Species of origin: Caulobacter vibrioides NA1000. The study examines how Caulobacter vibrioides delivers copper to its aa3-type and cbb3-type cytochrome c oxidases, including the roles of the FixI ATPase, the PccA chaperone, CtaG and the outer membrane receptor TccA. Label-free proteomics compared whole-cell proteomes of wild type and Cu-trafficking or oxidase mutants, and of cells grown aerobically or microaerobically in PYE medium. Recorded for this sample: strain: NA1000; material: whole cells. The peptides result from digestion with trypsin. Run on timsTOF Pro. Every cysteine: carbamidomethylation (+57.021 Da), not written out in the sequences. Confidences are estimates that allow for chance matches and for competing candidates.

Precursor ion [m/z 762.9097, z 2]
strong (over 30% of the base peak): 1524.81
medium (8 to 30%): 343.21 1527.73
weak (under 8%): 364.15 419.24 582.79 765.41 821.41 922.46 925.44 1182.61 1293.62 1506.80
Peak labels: {"343.21": "y3", "1182.61": "b11", "925.44": "y9-NH3", "765.41": "b8-NH3", "582.79": "b11-H2O 2+", "1524.81": "precursor"}
Top hit: EVLQLAAGERDPAR
Match confidence: low